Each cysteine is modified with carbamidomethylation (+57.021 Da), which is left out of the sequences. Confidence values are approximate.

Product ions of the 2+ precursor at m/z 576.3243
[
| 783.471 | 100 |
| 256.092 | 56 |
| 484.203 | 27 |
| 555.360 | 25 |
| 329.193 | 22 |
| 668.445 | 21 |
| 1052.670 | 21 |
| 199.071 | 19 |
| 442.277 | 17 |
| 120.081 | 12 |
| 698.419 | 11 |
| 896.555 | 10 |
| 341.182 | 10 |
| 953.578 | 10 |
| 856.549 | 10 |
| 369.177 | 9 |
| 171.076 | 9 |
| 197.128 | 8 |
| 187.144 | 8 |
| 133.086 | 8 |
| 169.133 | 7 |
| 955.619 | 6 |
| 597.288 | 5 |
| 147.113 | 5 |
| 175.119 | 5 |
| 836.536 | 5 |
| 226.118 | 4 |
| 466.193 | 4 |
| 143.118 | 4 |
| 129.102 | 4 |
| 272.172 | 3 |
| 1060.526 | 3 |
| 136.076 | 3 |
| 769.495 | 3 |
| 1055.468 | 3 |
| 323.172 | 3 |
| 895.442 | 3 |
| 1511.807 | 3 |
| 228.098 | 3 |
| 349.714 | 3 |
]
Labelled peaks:
| m/z | ion |
|---|---|
| 175.119 | y1 |
| 272.172 | y2 |
| 329.193 | y3 |
| 442.277 | y4 |
| 555.360 | y5 |
| 668.445 | y6 |
| 783.471 | y7 |
| 896.555 | y8 |
| 953.578 | y9 |
| 199.071 | b2 |
| 256.092 | b3 |
| 369.177 | b4 |
| 484.203 | b5 |
| 597.288 | b6 |
| 466.193 | b5-18 |
| 171.076 | a2 |
| 228.098 | a3 |
| 341.182 | a4 |
Likeliest peptide: (+26.02)-DGGIDILLGPR (90%)
Mods: an acetaldehyde adduct on the N-terminus; Precursor error: -0.5 ppm; Bond coverage: 9 of 10; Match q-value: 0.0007; Precursor neutral mass: 1150.634 Da

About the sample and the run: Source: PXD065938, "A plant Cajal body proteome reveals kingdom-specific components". The sample is from Nicotiana benthamiana. Conditions of this sample: material: leaf nuclear fractions and isolated Cajal bodies; extract: fluorescence-activated sorted nuclei and particles, crosslink reversed; method: label-free, Orbitrap Exploris 480, top20 HCD; pooled peak list. Protein cleavage by trypsin. These are deconvoluted peaks, so an ion of higher charge, the precursor included, can appear at its 1+ m/z.